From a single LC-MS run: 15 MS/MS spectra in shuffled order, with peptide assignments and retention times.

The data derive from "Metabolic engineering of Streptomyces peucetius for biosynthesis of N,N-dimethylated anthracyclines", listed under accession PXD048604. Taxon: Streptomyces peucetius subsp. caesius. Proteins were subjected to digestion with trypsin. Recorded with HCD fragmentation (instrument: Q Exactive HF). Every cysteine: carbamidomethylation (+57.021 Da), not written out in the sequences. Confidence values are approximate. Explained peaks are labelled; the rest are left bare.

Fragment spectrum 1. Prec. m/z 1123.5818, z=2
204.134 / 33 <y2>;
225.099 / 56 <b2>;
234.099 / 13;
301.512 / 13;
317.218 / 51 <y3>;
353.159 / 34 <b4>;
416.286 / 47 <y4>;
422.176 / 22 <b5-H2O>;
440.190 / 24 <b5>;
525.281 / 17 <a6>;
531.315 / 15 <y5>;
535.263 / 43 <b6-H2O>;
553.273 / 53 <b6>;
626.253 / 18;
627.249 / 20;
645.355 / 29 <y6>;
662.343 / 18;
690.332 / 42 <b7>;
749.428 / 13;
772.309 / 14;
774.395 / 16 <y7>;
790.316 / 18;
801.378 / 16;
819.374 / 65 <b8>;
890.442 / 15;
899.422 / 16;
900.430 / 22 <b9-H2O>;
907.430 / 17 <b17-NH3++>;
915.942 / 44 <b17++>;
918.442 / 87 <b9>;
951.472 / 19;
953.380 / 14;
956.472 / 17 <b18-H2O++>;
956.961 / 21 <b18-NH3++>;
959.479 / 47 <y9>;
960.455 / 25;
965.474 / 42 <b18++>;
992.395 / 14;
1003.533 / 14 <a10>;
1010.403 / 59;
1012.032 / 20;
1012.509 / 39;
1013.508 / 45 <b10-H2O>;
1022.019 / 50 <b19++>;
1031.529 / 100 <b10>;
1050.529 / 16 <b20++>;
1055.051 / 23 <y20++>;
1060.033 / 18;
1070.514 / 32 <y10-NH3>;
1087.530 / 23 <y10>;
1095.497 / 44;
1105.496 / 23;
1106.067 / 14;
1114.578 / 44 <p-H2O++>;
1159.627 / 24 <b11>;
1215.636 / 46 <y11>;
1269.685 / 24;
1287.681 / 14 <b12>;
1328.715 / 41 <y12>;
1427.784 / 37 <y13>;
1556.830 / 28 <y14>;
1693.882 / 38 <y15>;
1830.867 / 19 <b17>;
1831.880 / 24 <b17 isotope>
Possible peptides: {"HSGASLHEVIKQGQENDVIGK": "99%"}
RT (min): 30.0

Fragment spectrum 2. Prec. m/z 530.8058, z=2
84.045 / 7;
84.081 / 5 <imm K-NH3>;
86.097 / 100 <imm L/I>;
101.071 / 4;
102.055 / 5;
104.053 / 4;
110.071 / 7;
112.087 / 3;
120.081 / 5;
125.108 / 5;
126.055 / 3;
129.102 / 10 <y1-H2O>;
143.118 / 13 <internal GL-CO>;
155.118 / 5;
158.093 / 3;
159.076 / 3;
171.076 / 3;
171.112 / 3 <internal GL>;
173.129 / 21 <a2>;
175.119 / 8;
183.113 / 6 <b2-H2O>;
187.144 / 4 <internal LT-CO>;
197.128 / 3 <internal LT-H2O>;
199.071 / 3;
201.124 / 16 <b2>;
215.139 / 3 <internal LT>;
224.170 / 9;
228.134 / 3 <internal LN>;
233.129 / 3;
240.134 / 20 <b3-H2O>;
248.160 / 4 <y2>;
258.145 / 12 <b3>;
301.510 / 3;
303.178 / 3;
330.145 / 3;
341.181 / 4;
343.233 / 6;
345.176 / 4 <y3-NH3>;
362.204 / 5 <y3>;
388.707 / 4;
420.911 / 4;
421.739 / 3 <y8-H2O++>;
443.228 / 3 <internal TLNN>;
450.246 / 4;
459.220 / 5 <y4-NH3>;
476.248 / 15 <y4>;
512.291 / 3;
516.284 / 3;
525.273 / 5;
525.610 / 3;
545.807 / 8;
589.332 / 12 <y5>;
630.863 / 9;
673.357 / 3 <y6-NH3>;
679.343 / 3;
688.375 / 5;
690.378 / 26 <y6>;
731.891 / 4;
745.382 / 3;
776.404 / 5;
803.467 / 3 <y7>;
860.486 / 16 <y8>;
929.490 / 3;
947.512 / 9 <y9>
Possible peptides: {"LSGLTLNNTK": "99%"}
RT (min): 32.9

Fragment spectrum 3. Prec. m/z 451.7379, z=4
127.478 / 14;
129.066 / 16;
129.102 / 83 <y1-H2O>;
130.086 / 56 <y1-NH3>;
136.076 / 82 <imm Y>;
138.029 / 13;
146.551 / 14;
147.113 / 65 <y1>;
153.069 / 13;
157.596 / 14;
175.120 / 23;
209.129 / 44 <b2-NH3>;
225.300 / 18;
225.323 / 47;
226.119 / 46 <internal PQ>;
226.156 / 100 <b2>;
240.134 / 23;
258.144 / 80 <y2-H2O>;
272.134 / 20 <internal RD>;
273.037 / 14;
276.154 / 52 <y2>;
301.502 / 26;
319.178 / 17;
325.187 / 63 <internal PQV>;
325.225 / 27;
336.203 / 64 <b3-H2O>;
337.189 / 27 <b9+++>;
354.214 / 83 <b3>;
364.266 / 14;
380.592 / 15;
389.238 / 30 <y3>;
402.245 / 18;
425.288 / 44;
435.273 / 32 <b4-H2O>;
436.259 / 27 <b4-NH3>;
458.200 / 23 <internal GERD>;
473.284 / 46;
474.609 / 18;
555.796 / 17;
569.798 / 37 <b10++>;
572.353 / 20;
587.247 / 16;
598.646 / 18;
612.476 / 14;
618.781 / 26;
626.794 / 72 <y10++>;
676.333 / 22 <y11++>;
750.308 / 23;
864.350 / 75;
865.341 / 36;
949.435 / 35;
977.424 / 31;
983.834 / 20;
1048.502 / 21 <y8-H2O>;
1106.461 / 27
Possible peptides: {"KPQVVGERDEYNIEK": "99%"}
RT (min): 25.0

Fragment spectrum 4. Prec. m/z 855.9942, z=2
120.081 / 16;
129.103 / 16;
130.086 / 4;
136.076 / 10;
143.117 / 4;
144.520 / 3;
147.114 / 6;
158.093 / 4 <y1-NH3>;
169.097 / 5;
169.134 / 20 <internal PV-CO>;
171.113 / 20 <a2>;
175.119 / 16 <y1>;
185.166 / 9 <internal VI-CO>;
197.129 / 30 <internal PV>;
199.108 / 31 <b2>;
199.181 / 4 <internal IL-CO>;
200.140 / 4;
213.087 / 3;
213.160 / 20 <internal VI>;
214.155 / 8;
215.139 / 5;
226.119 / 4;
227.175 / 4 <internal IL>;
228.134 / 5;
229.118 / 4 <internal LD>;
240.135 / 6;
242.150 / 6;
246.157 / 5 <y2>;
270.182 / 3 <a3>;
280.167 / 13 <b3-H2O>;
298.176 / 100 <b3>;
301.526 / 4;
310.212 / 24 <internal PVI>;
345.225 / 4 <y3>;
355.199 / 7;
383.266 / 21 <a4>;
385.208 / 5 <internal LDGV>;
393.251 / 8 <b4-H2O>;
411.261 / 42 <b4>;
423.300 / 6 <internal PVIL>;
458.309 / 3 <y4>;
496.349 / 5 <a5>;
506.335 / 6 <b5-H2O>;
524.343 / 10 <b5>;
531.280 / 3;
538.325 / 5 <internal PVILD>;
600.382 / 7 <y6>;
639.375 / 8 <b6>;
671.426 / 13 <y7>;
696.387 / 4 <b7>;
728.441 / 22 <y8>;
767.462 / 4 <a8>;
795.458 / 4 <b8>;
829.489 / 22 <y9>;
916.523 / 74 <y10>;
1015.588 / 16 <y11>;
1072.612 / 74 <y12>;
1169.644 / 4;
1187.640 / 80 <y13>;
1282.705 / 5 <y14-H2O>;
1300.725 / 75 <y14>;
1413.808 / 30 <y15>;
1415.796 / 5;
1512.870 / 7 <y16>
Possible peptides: {"TPVILDGVSTGAAALVAR": "99%"}
RT (min): 57.3

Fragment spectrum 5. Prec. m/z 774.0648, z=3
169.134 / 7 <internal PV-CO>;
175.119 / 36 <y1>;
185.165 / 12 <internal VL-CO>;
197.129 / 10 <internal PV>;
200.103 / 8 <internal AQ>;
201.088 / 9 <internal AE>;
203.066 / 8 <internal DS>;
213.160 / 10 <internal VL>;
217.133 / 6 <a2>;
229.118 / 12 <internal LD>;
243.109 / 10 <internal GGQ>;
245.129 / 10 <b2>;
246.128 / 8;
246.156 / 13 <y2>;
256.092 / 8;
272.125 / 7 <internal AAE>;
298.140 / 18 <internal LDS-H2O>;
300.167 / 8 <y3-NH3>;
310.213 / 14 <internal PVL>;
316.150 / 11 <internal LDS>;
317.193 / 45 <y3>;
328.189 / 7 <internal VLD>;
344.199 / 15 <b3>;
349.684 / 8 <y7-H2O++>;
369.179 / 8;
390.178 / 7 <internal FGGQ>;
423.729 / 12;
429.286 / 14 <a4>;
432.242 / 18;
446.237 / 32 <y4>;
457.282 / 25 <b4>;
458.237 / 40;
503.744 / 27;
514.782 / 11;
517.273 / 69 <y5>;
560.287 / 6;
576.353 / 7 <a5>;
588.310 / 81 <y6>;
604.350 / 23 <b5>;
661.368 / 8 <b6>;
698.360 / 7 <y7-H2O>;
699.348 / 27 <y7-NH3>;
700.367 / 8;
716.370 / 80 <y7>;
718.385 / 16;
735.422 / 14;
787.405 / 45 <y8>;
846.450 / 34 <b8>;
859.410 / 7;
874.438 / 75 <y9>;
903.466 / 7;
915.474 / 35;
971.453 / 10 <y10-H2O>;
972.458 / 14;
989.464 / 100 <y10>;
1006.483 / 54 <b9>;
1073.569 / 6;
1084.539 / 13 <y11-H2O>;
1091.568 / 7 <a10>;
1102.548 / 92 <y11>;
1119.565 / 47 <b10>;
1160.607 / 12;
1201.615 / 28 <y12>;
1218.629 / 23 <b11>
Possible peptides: {"FPVLFGGQCLVLDSAQAAEAAR": "95%"}
RT (min): 65.3

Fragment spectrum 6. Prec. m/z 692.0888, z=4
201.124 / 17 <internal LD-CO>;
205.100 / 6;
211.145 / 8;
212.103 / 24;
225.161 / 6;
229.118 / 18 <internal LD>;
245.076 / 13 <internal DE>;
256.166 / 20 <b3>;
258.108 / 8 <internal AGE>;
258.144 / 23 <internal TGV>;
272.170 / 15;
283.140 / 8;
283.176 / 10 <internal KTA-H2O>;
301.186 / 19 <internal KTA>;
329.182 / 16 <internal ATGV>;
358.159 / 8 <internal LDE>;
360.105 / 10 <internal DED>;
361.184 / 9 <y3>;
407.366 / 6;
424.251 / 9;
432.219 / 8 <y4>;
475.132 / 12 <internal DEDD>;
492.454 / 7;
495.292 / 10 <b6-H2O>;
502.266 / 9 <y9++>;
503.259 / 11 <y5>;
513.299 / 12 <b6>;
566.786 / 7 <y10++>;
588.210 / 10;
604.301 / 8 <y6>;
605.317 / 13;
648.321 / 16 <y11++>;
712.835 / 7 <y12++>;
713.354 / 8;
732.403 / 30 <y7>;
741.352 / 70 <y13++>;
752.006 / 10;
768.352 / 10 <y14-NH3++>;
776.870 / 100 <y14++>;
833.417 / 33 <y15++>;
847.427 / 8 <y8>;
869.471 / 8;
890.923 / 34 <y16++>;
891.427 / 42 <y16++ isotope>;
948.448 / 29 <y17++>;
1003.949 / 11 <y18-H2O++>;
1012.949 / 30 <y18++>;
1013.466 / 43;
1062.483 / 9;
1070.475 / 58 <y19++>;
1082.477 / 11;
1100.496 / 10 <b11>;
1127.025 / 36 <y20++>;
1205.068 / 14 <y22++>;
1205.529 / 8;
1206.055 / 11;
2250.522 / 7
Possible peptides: {"LAATGVLDEDDIAGEYERDKTAAGER": "99%"}
RT (min): 42.4

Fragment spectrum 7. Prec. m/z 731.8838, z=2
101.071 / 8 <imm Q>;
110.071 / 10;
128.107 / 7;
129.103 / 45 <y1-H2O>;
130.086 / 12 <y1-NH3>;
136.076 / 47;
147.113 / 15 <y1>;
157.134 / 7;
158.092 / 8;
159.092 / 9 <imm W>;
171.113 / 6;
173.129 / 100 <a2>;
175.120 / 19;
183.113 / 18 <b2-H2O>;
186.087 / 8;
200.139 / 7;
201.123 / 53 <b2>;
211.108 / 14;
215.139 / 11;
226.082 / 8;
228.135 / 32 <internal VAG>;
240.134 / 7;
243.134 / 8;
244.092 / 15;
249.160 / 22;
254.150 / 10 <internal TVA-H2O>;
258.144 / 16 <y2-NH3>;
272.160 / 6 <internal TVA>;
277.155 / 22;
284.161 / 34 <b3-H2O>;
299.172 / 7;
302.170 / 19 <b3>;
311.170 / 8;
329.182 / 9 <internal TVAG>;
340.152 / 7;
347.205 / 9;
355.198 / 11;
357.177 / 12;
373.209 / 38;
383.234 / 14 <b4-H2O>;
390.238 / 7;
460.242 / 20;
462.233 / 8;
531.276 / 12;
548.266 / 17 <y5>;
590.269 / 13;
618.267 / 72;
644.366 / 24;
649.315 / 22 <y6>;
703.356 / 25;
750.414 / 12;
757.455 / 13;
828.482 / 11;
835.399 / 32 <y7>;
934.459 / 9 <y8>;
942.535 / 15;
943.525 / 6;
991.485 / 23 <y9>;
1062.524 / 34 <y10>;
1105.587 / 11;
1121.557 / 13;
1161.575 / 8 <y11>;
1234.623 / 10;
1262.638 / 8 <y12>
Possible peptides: {"TVTVAGVWTGSEQK": "99%"}
RT (min): 40.7

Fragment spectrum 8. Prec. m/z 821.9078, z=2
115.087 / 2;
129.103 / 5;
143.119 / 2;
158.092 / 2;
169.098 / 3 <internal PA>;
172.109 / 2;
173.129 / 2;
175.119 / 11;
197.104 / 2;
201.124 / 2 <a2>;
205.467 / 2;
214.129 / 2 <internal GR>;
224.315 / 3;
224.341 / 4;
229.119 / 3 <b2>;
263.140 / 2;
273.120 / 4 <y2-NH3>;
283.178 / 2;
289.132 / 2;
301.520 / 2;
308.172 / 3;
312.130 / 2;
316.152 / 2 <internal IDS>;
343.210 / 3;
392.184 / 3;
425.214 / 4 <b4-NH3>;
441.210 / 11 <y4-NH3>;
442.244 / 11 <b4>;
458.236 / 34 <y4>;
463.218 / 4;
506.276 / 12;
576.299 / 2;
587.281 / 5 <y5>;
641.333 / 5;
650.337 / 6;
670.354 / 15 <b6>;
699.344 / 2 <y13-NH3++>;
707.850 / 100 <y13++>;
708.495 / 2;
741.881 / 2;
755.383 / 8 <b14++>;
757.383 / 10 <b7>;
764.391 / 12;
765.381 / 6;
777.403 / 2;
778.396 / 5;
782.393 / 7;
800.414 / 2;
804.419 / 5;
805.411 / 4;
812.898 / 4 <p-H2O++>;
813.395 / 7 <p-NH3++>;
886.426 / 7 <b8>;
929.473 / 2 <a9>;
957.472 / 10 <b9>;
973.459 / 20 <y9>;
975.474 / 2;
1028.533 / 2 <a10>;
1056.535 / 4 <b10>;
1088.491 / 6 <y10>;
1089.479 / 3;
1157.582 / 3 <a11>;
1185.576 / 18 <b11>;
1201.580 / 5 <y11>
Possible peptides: {"LDGRIDSEAVEPARD": "99%"}
RT (min): 28.7

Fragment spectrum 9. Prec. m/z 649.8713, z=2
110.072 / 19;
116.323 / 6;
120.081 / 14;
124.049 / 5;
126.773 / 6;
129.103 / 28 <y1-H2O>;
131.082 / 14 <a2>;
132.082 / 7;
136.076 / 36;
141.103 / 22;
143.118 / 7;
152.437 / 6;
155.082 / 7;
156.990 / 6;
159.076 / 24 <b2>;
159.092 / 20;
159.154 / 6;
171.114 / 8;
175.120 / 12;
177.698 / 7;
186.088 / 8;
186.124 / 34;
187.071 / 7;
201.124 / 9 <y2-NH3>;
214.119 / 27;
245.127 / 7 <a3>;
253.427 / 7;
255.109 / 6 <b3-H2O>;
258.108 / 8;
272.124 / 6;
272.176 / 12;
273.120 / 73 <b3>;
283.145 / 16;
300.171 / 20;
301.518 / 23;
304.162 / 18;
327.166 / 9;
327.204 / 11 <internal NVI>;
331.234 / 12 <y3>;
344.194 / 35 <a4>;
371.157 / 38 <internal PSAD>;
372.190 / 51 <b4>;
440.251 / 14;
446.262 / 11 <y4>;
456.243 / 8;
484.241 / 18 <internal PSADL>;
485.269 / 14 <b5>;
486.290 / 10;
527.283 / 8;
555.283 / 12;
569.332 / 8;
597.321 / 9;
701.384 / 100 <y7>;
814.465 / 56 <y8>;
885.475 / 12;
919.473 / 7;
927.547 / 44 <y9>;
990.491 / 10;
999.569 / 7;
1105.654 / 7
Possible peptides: {"SANVILPSADLAK": "99%"}
RT (min): 43.3

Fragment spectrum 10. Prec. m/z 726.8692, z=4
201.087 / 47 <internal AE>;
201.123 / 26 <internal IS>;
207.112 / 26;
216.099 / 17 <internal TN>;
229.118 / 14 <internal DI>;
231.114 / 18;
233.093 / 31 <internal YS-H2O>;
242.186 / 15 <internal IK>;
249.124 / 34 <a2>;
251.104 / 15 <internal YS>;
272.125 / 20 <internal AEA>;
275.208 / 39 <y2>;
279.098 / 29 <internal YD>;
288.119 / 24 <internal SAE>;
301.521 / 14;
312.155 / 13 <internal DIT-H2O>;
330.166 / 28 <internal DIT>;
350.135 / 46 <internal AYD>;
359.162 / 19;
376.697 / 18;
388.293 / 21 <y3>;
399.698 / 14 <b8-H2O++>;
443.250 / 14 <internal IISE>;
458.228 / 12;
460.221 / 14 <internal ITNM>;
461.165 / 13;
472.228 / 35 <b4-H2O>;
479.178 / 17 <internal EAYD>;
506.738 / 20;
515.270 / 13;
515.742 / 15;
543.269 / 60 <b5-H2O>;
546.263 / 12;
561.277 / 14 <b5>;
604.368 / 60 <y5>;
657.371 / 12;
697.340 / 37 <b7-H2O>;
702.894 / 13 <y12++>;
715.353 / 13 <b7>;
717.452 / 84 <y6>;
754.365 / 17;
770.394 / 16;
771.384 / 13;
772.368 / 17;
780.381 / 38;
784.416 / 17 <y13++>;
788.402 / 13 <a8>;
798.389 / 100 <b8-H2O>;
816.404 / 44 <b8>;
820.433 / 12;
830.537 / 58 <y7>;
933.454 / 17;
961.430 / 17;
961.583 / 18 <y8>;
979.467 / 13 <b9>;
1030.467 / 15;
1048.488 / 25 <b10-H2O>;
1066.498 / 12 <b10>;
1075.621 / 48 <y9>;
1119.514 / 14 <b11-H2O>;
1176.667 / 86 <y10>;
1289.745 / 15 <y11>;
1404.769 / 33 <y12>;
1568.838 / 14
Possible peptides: {"EFGRAPGTYSAEAYDITNMIISEIKK": "99%"}
RT (min): 65.9

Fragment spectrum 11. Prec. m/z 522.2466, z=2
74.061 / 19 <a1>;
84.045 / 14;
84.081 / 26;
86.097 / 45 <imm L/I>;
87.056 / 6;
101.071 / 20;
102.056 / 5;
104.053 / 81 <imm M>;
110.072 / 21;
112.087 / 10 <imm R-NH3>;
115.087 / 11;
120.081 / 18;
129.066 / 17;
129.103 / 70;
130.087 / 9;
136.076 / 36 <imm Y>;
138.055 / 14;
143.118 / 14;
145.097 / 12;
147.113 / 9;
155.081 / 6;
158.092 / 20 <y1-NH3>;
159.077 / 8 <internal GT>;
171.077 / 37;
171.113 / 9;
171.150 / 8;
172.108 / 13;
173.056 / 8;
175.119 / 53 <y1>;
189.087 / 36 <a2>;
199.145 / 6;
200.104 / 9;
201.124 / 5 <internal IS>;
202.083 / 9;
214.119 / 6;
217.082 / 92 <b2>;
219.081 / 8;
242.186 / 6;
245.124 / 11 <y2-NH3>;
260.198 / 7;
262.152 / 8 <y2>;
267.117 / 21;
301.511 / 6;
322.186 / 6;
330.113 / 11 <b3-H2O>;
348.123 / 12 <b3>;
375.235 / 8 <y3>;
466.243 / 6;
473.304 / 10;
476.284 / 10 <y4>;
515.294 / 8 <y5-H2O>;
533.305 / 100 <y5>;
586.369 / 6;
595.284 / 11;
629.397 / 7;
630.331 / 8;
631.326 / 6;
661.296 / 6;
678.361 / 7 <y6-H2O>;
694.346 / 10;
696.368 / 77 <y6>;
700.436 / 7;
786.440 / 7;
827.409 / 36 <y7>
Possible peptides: {"TDMYGTISR": "99%"}
RT (min): 28.9

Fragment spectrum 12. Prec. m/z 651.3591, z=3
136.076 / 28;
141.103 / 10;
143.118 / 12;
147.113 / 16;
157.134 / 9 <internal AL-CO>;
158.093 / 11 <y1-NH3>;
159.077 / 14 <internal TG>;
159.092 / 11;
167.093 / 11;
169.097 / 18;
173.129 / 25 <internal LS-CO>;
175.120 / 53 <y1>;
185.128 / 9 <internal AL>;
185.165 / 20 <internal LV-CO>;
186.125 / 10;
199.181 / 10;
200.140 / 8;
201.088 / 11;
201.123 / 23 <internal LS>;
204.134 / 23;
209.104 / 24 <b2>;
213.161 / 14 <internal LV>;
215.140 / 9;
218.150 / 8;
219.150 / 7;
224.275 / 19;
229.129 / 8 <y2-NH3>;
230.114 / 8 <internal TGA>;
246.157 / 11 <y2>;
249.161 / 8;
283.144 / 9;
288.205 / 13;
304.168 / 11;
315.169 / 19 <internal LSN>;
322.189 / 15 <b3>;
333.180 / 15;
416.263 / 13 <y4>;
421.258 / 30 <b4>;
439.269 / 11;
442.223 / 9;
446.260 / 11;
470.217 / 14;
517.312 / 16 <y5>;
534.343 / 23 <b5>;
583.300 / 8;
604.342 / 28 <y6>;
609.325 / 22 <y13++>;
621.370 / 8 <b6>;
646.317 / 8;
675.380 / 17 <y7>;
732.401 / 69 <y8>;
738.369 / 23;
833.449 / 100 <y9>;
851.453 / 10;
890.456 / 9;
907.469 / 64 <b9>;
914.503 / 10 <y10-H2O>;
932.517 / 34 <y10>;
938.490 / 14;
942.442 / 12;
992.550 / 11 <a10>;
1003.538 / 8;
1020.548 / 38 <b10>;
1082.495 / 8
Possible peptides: {"HALVLSNDGLVTGASTGLAR": "99%"}
RT (min): 44.3

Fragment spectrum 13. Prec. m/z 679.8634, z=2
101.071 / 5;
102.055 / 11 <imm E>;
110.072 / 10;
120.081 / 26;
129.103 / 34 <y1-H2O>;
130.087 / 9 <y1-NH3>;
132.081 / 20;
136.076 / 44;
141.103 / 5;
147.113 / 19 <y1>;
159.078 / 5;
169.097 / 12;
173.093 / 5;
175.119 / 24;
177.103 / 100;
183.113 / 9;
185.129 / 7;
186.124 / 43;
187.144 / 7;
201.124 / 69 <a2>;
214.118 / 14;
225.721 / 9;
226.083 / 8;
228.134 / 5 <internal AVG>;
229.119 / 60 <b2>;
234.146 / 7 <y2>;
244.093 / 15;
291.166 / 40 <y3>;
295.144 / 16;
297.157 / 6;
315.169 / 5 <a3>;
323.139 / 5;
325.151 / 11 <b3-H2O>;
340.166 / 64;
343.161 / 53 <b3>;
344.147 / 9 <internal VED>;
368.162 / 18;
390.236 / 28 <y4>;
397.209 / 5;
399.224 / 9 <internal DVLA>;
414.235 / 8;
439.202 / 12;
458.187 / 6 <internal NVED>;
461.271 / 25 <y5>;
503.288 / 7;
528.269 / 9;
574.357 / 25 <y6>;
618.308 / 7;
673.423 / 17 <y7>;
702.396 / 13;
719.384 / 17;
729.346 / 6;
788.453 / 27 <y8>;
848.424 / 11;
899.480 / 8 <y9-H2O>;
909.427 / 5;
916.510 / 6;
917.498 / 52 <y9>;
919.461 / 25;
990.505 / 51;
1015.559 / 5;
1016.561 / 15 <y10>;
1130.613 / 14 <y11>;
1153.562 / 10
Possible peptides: {"VENVEDVLAVGSK": "99%"}
RT (min): 44.6

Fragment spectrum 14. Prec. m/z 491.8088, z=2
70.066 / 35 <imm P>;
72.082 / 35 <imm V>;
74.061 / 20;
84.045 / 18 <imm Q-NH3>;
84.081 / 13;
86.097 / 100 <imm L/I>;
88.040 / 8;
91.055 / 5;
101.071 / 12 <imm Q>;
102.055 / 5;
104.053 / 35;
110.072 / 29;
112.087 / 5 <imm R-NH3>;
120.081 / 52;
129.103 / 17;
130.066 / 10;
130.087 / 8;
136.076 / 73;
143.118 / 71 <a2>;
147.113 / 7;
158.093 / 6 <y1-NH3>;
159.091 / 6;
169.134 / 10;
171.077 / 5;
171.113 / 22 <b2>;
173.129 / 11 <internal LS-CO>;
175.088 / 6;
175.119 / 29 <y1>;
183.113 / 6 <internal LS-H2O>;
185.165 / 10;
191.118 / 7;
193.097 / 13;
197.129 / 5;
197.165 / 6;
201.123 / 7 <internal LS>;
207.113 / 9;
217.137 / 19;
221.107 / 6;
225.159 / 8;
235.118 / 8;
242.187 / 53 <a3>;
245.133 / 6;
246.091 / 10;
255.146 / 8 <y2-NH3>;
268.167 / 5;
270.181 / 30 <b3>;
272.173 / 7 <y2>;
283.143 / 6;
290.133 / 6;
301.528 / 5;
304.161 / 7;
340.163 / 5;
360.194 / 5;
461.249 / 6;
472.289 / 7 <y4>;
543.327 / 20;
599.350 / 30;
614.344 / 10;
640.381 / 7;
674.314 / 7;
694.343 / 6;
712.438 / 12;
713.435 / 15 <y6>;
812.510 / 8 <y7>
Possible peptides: {"AVVLQLSPR": "95%"}
RT (min): 40.2

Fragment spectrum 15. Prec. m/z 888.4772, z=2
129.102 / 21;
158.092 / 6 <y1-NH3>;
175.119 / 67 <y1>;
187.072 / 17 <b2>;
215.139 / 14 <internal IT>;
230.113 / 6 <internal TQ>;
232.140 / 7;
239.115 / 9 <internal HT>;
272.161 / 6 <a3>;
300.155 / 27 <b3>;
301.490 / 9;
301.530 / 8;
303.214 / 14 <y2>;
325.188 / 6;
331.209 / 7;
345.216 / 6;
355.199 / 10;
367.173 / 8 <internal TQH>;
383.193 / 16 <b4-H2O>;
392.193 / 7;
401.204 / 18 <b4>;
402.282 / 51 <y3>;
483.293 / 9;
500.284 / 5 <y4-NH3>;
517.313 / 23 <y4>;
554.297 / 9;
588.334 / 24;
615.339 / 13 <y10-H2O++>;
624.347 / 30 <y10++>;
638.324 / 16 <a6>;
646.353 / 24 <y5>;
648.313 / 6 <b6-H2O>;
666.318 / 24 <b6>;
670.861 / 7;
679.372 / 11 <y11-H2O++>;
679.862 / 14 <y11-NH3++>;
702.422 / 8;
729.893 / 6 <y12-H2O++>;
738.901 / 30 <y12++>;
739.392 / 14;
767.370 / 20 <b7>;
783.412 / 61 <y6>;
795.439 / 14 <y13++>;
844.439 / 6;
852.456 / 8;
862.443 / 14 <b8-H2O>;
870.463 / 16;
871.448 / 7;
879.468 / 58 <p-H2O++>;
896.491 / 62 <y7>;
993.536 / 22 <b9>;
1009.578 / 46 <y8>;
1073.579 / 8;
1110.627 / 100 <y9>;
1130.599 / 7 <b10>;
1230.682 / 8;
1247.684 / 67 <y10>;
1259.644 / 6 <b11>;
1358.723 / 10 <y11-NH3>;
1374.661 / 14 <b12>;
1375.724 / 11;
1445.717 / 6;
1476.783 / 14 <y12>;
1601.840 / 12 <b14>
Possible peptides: {"GEITQHTLLHEDVKR": "99%"}
RT (min): 26.2